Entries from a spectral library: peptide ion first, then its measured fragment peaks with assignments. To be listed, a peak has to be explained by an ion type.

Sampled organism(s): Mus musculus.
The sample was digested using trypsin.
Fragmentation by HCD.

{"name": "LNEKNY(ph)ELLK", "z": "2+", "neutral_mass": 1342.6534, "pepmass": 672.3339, "ions": {"101.108": [3, "Imm-K"], "102.056": [15, "Imm-E"], "129.102": [100, "y(1)-H2O"], "130.086": [79, "y(1)-NH3"], "147.113": [67, "y(1)"], "200.139": [10, "a(2)"], "211.108": [18, "b(2)-NH3"], "216.042": [14, "Imm-Y(ph)"], "216.098": [6, "internal NE-CO"], "228.134": [27, "b(2)"], "244.093": [6, "internal NE"], "260.197": [22, "y(2)"], "340.151": [4, "b(3)-NH3"], "357.177": [4, "b(3)"], "358.081": [16, "internal NY(ph)"], "373.079": [7, "internal Y(ph)E"], "373.281": [6, "y(3)"], "487.122": [18, "internal NY(ph)E"], "549.765": [4, "y(8)-H2O++"], "599.316": [4, "b(5)"], "600.207": [11, "internal NY(ph)EL"], "615.218": [4, "internal EKNY(ph)"], "745.352": [7, "y(5)"], "841.388": [3, "y(6)-H2O"], "842.346": [4, "b(6)"], "859.396": [21, "y(6)"], "954.360": [4, "b(7)-NH3"], "971.386": [8, "b(7)"], "987.492": [5, "y(7)"]}}
Confidence: 0.99